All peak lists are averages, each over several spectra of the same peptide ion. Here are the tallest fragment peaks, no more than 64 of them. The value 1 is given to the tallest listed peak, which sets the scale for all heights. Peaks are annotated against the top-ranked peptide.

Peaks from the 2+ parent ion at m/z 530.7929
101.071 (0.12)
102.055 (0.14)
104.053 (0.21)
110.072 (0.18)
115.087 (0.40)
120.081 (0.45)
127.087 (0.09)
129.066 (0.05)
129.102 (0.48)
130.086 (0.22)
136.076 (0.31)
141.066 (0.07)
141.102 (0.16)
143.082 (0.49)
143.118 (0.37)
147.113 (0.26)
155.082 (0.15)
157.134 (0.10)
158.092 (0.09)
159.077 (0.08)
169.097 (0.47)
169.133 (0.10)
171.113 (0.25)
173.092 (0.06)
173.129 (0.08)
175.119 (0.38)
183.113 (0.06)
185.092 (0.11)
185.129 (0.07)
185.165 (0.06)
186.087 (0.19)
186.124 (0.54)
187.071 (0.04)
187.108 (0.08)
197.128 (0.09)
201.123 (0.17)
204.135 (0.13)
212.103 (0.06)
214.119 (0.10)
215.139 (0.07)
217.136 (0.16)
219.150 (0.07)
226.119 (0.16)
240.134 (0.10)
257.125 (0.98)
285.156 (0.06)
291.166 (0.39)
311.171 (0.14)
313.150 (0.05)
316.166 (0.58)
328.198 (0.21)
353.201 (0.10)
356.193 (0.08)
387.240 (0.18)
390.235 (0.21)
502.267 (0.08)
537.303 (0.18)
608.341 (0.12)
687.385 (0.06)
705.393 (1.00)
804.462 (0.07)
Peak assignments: y1 (147.113) | y2 (204.135) | y3 (291.166) | y4 (390.235) | y5 (537.303) | y6 (608.341) | y7 (705.393) | y7²⁺ (353.201) | y8 (804.462) | b2 (143.082) | b3 (257.125) | b4 (356.193) | y1-H2O (129.102) | y1-NH3 (130.086) | y2-H2O (186.124) | y2-NH3 (187.108) | y7-H2O (687.385) | a2 (115.087) | a4 (328.198) | PA-CO internal (141.102) | AN-CO internal (158.092) | PA internal (169.097) | VP-CO internal (169.133) | AN internal (186.087) | VP internal (197.128) | NV internal (214.119) | ANV internal (285.156) | NVP internal (311.171) | PAF internal (316.166) | PAFVS internal (502.267) | immonium F (120.081)
Suggested sequence: AANVPAFVSGK (confident, 99%)
PTMs: none
Backbone bonds with an ion: 9 of 10
Protein: DNA-binding protein HU-alpha (hupA, P0ACF0)
Residues whose order the peaks leave open: none

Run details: Sample species: Escherichia coli. Fragmentation | HCD.